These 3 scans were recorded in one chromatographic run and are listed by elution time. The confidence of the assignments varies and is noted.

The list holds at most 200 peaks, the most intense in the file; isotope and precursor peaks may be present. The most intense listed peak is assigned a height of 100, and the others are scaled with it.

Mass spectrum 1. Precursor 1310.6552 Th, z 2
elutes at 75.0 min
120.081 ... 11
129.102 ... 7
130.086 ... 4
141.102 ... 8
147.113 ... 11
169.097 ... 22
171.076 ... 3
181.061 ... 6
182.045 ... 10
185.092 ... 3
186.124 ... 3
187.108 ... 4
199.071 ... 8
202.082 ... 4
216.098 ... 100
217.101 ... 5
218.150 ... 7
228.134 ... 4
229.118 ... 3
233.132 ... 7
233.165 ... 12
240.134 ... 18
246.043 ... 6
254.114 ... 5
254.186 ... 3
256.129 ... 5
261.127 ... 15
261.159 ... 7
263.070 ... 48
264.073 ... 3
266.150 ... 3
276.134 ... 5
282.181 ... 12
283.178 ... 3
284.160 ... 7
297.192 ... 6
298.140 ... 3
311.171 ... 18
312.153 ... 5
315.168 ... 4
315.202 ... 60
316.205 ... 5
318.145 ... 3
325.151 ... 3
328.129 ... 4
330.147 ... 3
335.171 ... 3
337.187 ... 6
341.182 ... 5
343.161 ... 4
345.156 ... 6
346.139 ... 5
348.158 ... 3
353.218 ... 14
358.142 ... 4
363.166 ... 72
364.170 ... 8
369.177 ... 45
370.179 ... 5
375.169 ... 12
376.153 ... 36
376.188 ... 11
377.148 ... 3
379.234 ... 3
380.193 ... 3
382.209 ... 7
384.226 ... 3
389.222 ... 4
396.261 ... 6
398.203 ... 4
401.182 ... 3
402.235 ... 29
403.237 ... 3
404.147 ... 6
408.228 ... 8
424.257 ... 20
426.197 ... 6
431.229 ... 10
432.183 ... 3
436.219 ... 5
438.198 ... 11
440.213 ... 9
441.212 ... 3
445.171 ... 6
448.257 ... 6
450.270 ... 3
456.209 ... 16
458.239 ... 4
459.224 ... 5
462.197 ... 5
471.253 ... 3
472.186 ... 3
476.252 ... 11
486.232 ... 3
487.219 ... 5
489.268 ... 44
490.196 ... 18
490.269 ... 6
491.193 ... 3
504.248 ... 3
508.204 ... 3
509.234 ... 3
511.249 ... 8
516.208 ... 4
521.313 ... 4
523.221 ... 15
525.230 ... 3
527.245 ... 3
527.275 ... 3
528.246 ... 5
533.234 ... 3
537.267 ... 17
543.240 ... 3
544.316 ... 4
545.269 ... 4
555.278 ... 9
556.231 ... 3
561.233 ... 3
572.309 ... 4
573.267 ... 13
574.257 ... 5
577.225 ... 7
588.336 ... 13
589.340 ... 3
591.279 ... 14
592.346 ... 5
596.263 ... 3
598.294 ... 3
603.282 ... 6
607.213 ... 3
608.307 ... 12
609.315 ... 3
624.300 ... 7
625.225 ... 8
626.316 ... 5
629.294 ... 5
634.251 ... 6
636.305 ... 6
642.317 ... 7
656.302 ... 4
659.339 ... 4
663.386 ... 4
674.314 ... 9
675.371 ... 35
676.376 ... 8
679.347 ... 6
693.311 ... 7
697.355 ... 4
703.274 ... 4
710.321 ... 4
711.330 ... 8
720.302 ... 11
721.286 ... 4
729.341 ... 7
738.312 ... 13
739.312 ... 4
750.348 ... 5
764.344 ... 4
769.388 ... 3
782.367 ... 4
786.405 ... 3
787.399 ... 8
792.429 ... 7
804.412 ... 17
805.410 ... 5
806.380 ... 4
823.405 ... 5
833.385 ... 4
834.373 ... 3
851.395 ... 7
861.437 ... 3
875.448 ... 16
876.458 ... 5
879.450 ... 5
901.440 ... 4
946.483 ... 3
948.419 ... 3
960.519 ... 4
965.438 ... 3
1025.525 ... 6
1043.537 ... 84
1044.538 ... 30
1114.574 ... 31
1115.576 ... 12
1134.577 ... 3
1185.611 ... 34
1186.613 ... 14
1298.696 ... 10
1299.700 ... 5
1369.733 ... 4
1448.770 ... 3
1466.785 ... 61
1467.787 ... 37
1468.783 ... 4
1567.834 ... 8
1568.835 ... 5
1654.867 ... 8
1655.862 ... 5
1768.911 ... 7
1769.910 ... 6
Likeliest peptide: SQFIDM(+15.99)LNSTPAIAAPAAESVSSPAK selected as M+1
Estimated probability: 0.99
Backbone bonds with an ion: 24 of 25 | Taxon: Treponema denticola
Fragment assignments:
216.10  b(2)
1043.54  y(11)
363.17  b(3)
1466.79  y(16)
315.20  y(3)
263.07  DM(+15.99) internal
369.18  PAAE internal
489.27  y(5)
1467.79  y(16) iso1
376.15  IDM(+15.99) internal
675.37  y(7)
1185.61  y(13)
1114.57  y(12)
1044.54  y(11) iso1
402.24  y(4)
169.10  PA internal
424.26  PAIAA internal
311.17  AAPA internal
490.20  DM(+15.99)LN internal
240.13  AAP internal
804.41  y(8)
875.45  y(9)
456.21  PAAES internal
261.13  M(+15.99)L internal
523.22  FIDM(+15.99) internal
1186.61  y(13) iso1
353.22  PAIA internal
591.28  b(5)
738.31  b(6)
588.34  y(6)
573.27  b(5)-H2O
233.17  FI-CO internal
282.18  PAI internal
375.17  M(+15.99)LN internal
1115.58  y(12) iso1
476.25  b(4)
720.30  b(6)-H2O
376.19  FID internal
147.11  y(1)
120.08  Imm-F
1298.70  y(14)
555.28  PAAESV internal
674.31  b(6)-CH4SO
141.10  PA-CO internal
711.33  a(6) iso1
787.40  b(7)-CH4SO
1654.87  y(18)
1567.83  y(17)
199.07  b(2)-NH3
676.38  y(7) iso1
364.17  b(3) iso1
218.15  y(2)
233.13  M(+15.99)L-CO internal
1768.91  y(19)
261.16  FI internal
851.40  b(7)
129.10  y(1)-H2O
1025.53  y(11)-H2O
297.19  y(3)-H2O
448.26  a(4)
490.27  y(5) iso1
1769.91  y(19) iso1
345.16  b(3)-H2O
1655.86  y(18) iso1
346.14  b(3)-NH3
276.13  QF internal
217.10  b(2) iso1
316.21  y(3) iso1
459.22  b(4)-NH3
823.41  a(7)
805.41  y(8) iso1
574.26  b(5)-NH3
1299.70  y(14) iso1
1568.84  y(17) iso1
370.18  PAAE internal iso1
256.13  SPA internal
876.46  y(9) iso1
901.44  b(8)-CH4SO
458.24  b(4)-H2O
187.11  SV internal
343.16  SSPA internal
721.29  b(6)-NH3
833.39  b(7)-H2O
315.17  LNS internal
739.31  b(6) iso1
130.09  y(1)-NH3
228.13  LN internal
710.32  a(6)
202.08  NS internal
1369.73  y(15)
1468.78  y(16) iso2
786.41  y(8)-H2O
384.23  y(4)-H2O
1448.77  y(16)-H2O
471.25  y(5)-H2O
403.24  y(4) iso1
504.25  QFID internal
946.48  y(10)
335.17  a(3)
589.34  y(6) iso1
264.07  DM(+15.99) internal iso1
834.37  b(7)-NH3
229.12  ID internal
185.09  SP internal
965.44  b(8)
948.42  b(8)-NH3

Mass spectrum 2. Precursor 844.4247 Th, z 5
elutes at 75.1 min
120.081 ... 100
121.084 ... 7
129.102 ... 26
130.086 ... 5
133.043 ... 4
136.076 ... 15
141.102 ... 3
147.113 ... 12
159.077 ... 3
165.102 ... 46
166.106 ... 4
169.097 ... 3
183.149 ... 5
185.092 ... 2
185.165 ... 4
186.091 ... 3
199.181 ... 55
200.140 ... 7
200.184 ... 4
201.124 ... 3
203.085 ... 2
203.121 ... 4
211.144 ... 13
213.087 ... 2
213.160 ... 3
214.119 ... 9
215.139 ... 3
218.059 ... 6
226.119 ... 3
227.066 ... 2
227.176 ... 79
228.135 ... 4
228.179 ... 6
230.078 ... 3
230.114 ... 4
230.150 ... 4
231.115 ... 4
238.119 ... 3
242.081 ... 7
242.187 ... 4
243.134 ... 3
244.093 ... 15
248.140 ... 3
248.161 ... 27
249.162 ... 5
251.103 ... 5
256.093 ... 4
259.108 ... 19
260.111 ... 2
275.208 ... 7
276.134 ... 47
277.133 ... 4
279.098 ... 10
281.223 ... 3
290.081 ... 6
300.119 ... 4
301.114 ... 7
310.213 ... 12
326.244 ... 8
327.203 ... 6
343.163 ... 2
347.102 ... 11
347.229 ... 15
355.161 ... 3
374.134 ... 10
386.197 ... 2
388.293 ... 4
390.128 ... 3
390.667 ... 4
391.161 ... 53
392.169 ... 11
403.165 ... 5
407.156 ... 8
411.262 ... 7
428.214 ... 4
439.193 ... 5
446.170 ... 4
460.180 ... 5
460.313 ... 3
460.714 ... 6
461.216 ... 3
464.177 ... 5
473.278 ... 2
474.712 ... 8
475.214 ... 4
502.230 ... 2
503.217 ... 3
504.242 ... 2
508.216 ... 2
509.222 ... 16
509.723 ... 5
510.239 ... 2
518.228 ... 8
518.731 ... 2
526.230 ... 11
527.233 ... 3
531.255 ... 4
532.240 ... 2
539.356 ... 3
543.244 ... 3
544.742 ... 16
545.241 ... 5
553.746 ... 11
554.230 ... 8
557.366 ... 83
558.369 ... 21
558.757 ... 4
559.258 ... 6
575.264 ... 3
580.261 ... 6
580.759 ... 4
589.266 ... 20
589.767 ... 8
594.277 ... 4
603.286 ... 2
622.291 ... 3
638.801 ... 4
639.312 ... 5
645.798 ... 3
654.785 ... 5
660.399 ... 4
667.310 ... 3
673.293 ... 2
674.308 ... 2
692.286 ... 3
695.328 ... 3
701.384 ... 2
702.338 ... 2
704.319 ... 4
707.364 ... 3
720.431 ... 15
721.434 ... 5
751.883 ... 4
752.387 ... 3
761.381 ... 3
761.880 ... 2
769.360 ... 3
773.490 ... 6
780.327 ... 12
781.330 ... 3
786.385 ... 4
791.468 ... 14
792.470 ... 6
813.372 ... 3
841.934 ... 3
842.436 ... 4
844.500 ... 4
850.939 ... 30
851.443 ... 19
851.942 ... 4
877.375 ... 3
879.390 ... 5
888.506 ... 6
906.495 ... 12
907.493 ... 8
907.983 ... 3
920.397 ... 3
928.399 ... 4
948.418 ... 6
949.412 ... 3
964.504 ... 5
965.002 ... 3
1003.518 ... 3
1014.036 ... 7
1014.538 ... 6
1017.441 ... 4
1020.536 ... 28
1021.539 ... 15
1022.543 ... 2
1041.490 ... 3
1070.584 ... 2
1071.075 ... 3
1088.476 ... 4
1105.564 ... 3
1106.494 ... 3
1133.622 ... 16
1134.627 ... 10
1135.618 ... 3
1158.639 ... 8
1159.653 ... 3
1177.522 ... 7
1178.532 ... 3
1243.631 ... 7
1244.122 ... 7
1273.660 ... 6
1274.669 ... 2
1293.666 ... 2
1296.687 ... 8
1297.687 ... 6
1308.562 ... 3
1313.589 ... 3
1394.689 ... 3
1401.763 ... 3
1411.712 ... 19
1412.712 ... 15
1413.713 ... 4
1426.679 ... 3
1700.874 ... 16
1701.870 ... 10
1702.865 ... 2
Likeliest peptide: ILVPDSAHGTNPASAAMVGC(+57.02)EIVNIPSDKDGNVDIE(+14.02)ELKK
Estimated probability: 0.20
Alternative assignments: ILVPDSAHGTNPASAAMVGC(+57.02)EIVNIPSDKDGNVDIEE(+14.02)LKK, probability 0.20
Too few site-determining ions to place the modification firmly.
Fragment assignments (top candidate):
227.18  b(2)
199.18  a(2)
850.94  y(15)^2+
129.10  y(1)-H2O
851.44  y(15)^2+ iso1
1700.87  y(15)
310.21  LVP internal
147.11  y(1)
347.10  GC(+57.02)E internal
1701.87  y(15) iso1
326.24  b(3)
1158.64  y(10)
275.21  y(2)
1243.63  y(22)^2+
1014.04  y(18)^2+
1244.12  y(22)^2+ iso1
327.20  IVN internal
1014.54  y(18)^2+ iso1
228.18  b(2) iso1
888.51  y(7)
1273.66  b(13)
130.09  y(1)-NH3
964.50  y(17)^2+
403.17  C(+57.02)EI internal
428.21  PSDK internal
230.11  ASA internal
388.29  y(3)
842.44  y(15)-H2O^2+ iso1
446.17  VGC(+57.02)E internal
133.04  Imm-C(cam)
751.88  b(16)^2+
200.18  a(2) iso1
300.12  PDS internal
660.40  y(5)
851.94  y(15)^2+ iso2
841.93  y(15)-H2O^2+
965.00  y(17)^2+ iso1
1401.76  y(12)
707.36  b(15)-H2O^2+
752.39  b(16)^2+ iso1
1105.56  b(11)
543.24  PSDKD internal
508.22  PDSAH internal
1070.58  y(19)^2+
1274.67  b(13) iso1
701.38  y(12)^2+
1702.87  y(15) iso2

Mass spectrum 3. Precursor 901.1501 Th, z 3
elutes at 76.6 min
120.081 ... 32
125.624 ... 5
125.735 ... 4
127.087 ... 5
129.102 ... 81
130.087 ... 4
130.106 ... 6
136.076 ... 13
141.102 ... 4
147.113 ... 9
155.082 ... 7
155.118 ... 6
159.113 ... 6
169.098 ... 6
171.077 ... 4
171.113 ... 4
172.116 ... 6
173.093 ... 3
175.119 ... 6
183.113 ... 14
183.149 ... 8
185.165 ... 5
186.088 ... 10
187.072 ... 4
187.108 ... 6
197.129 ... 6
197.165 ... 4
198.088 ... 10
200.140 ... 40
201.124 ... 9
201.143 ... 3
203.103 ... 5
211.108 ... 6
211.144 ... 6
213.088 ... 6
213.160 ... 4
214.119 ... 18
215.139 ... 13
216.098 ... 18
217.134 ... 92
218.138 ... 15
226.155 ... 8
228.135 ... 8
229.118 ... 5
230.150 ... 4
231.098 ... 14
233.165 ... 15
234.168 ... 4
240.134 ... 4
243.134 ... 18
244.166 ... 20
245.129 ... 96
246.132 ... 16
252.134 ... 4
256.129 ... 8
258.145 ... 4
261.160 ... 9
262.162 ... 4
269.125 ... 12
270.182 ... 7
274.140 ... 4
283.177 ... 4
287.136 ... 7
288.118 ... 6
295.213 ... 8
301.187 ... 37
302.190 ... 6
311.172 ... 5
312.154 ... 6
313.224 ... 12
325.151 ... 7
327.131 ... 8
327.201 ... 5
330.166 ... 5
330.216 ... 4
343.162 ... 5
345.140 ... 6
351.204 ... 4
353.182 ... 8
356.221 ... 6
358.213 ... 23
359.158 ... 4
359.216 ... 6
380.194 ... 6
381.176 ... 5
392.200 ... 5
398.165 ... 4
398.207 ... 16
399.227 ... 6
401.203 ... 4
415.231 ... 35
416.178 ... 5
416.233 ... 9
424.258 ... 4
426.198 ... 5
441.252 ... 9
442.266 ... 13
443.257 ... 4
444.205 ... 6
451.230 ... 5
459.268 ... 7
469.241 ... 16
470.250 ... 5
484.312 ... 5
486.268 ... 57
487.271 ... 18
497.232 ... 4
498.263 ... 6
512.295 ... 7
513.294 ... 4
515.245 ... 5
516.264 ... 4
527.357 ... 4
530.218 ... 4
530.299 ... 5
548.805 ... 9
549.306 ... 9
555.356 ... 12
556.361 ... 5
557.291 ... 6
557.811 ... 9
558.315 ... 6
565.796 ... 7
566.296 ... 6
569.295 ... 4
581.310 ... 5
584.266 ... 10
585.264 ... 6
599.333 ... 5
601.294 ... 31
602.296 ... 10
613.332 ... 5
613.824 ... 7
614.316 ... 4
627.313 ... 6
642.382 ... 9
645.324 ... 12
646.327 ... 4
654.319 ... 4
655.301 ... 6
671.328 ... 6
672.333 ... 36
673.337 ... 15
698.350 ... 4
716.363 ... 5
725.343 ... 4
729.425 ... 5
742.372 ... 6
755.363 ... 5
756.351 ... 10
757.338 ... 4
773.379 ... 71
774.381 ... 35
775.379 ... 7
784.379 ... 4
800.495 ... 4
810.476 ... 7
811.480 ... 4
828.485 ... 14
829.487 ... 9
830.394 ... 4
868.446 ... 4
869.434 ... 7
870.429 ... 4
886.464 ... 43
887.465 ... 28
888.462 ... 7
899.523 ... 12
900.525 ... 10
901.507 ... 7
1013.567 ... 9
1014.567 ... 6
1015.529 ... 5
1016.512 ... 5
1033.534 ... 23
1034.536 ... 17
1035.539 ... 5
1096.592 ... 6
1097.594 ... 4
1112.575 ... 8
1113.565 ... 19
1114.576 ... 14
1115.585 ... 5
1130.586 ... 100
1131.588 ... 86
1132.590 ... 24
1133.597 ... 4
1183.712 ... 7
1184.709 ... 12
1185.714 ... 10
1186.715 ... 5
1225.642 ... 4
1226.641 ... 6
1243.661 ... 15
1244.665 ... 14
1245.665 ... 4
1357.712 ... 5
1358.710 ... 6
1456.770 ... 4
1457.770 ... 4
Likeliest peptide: AKIELSSVANTEVNLPFITADANGPK selected as M+2
Estimated probability: 0.99
Backbone bonds with an ion: 23 of 25 | Taxon: Treponema denticola
Fragment assignments:
1130.59  y(11)
245.13  PF internal
217.13  PF-CO internal
1131.59  y(11) iso1
129.10  y(1)-H2O
773.38  y(8)
486.27  y(5)
886.46  y(9)
200.14  b(2)
301.19  y(3)
672.33  y(7)
415.23  y(4)
774.38  y(8) iso1
120.08  Imm-F
601.29  y(6)
887.47  y(9) iso1
1132.59  y(11) iso2
1033.53  y(10)
358.21  LPF internal
244.17  y(2)
1113.57  y(11)-NH3
214.12  VN internal
243.13  IE internal
216.10  NT internal
487.27  y(5) iso1
1034.54  y(10) iso1
469.24  y(5)-NH3
398.21  y(4)-NH3
246.13  PF internal iso1
673.34  y(7) iso1
233.17  FI-CO internal
218.14  PF-CO internal iso1
1243.66  b(12)
828.49  b(8)
231.10  TE internal
183.11  b(2)-NH3
1114.58  y(11)-NH3 iso1
1244.67  b(12) iso1
442.27  b(4)
215.14  IT internal
555.36  b(5)
313.22  b(3)
269.13  NGP internal
899.52  b(9)
645.32  PFITAD internal
756.35  y(8)-NH3
186.09  AN internal
602.30  y(6) iso1
198.09  NT-H2O internal
900.53  b(9) iso1
584.27  y(6)-NH3
548.81  b(11)-H2O^2+
557.81  b(11)^2+
1013.57  b(10)
147.11  y(1)
642.38  b(6)
201.12  LS internal
416.23  y(4) iso1
829.49  b(8) iso1
549.31  b(11)-H2O^2+ iso1
261.16  FI internal
228.14  NL internal
1112.58  y(11)-H2O
183.15  LP-CO internal
295.21  b(3)-H2O
226.16  y(2)-H2O
327.13  NTE-H2O internal
256.13  SSV-H2O internal
810.48  b(8)-H2O
869.43  y(9)-NH3
287.14  ANT internal
565.80  y(11)^2+
888.46  y(9) iso2
613.82  b(12)-NH3^2+
775.38  y(8) iso2
325.15  EVN-H2O internal
155.08  GP internal
302.19  y(3) iso1
566.30  y(11)^2+ iso1
1014.57  b(10) iso1
359.22  LPF internal iso1
655.30  y(7)-NH3
187.11  SV internal
1358.71  y(13) iso1
211.14  LP internal
159.11  SV-CO internal
356.22  IEL internal
1096.59  b(11)-H2O
345.14  NTE internal
585.26  y(6)-NH3 iso1
130.11  y(1)-H2O iso1
288.12  TAD internal
211.11  EV-H2O internal
1226.64  b(12)-H2O iso1
558.32  b(11)^2+ iso1
197.13  IT-H2O internal
213.09  TE-H2O internal
312.15  ELS-H2O internal
169.10  SV-H2O internal
1035.54  y(10) iso2
1357.71  y(13)
484.31  KIEL internal
1015.53  y(10)-H2O
229.12  EV internal
1115.59  y(11)-NH3 iso2
127.09  GP-CO internal
556.36  b(5) iso1
330.17  ELS internal
203.10  TE-CO internal
755.36  y(8)-H2O
416.18  ANTE internal
530.30  PFITA internal
327.20  VNL internal
1016.51  y(10)-NH3
343.16  EVN internal
654.32  y(7)-H2O
130.09  y(1)-NH3
527.36  a(5)
401.20  ITAD internal
1097.59  b(11)-H2O iso1
1457.77  b(14) iso1
1225.64  b(12)-H2O
274.14  SSV internal
646.33  PFITAD internal iso1
171.11  VA internal
1456.77  b(14)
1133.60  y(11) iso3
424.26  b(4)-H2O
283.18  y(3)-H2O
359.16  TADA internal
1245.67  b(12) iso2
187.07  AD internal
240.13  SVA-H2O internal
868.45  y(9)-H2O
811.48  b(8)-H2O iso1
234.17  FI-CO internal iso1
258.15  SVA internal
173.09  TA internal
201.14  b(2) iso1

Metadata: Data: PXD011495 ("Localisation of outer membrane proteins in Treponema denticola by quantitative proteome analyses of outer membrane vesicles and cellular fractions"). The analysed material came from Treponema denticola ATCC 35405. Recorded for this sample: strain: ATCC 35405. Protein digestion was performed with trypsin. Spectra from Q Exactive, fragmentation method HCD.